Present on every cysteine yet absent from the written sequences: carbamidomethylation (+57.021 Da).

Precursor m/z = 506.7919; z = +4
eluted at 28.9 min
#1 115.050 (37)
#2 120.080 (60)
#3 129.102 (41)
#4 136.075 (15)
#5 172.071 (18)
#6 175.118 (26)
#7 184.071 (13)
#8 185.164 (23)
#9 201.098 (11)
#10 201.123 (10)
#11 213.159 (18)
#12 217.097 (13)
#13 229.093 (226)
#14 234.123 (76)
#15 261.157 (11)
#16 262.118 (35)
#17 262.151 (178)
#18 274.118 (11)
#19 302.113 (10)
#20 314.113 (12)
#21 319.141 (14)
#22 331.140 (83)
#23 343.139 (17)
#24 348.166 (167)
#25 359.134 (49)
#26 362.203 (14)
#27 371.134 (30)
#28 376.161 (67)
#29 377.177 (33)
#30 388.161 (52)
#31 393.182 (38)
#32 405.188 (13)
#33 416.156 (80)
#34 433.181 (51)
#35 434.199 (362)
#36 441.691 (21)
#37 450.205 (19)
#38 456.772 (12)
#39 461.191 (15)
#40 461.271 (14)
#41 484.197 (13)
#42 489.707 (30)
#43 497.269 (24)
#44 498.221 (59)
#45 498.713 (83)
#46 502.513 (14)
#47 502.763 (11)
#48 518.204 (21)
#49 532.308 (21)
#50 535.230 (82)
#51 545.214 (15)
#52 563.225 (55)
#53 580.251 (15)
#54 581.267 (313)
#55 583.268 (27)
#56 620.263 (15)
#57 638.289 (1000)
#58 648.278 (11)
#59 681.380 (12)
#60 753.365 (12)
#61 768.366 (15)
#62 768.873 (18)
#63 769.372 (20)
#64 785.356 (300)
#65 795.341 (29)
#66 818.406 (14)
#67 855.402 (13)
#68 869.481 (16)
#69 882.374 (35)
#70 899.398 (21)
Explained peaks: 261.157 [y2]; 362.203 [y3]; 461.271 [y4]; 532.308 [y5]; 201.123 [b2]; 869.481 [b8]; 129.102 [y1-H2O]; 681.380 [b13-H2O^2]
Best match: LSDRVNAIKPSPTLAVTNK, probability 90%
PTMs: none
Formula: C88H154N26O28
Explained intensity: 3%
Backbone bonds with an ion: 6 of 18
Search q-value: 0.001
Order not fixed by the main ion series: L1-S2, D3-I8, K9-L14, N18-K19
Probably co-isolated: GGNFGFGDSR, charge 2, m/z 507.23; its peaks: 115.050 [b2]; 175.118 [y1]; 229.093 [b3]; 262.151 [y2]; 376.161 [b4]; 377.177 [y3]; 433.181 [b5]; 434.199 [y4]; 580.251 [b6]; 581.267 [y5]; 638.289 [y6]; 785.356 [y7]; 899.398 [y8]

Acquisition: Proteins were proteolysed with trypsin. MS2 spectra: HCD, acquired on LTQ Orbitrap.